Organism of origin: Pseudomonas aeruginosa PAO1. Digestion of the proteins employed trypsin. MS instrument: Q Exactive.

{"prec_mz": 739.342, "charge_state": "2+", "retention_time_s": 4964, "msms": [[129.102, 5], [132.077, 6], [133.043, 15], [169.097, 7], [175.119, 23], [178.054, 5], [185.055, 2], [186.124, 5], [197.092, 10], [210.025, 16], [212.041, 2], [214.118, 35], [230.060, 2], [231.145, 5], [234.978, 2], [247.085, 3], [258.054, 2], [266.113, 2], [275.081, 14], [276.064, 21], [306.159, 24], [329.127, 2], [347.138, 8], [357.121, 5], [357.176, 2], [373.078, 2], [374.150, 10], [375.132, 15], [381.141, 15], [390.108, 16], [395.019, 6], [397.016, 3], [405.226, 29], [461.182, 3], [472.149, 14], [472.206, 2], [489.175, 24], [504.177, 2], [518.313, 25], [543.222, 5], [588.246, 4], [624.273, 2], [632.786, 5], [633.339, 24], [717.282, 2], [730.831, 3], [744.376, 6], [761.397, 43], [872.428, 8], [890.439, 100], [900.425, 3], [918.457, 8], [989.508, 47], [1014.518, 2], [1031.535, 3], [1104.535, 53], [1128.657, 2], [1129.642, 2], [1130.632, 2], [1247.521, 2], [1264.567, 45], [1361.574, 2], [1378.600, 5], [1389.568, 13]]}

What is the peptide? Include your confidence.
* VNC(+57.02)DVEQDIVMR: high

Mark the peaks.
imm C(cam) (133.043), y1 (175.119), a2 (186.124), b2-NH3 (197.092), b2 (214.118), internal NC(+57.02)-CO (247.085), internal NC(+57.02) (275.081), internal C(+57.02)D (276.064), y2 (306.159), b3-NH3 (357.121), internal VEQ (357.176), b3 (374.150), internal C(+57.02)DV (375.132), internal NC(+57.02)D (390.108), y3 (405.226), a4 (461.182), b4-NH3 (472.149), internal DVEQ (472.206), b4 (489.175), internal C(+57.02)DVE (504.177), y4 (518.313), b5 (588.246), y10-NH3^2 (624.273), y10^2 (632.786), y5 (633.339), b6 (717.282), p-NH3^2 (730.831), y6-NH3 (744.376), y6 (761.397), y7-H2O (872.428), y7 (890.439), y8 (989.508), y9 (1104.535), y10 (1264.567), y11-NH3 (1361.574), y11 (1378.600)

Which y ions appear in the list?
y1, y2, y3, y4, y5, y6, y7, y8, y9, y10 and y11.

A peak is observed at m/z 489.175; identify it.
For m/z 489.175, the assignment is b4: the first 4 residues (VNCD), charge 1+.